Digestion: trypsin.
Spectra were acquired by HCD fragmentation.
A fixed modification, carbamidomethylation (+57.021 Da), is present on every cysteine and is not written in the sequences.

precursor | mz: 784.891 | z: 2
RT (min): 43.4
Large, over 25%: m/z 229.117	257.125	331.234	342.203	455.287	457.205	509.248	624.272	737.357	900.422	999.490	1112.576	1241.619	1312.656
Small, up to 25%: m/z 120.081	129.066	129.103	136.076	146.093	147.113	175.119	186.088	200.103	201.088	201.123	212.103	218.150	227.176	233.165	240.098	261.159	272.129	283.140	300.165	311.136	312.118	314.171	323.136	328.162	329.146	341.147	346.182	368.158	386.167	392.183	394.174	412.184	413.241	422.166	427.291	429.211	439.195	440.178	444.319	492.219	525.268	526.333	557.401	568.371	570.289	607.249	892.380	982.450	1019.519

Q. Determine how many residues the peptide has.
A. A total of 14 residues.

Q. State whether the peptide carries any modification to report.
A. The answer is no.

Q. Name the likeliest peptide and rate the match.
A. AGQAEIVYIDYGNR, probability 99%

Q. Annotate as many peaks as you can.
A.
b2	129.07
immonium Y	136.08
y1	175.12
internal GQ	186.09
internal QA	200.10
internal AE	201.09
internal ID-CO	201.12
internal ID	229.12
b3-NH3	240.10
b3	257.13
a4	300.17
b4-NH3	311.14
internal AEI	314.17
b4	328.16
internal QAE	329.15
internal EIV	342.20
y3	346.18
internal GQAE	386.17
internal YID	392.18
internal AEIV	413.24
a5	429.21
b5-H2O	439.20
b5-NH3	440.18
b5	457.21
y4-NH3	492.22
y4	509.25
b6	570.29
y5-NH3	607.25
y5	624.27
y6	737.36
y7	900.42
y8	999.49
y9	1112.58
y10	1241.62
y11	1312.66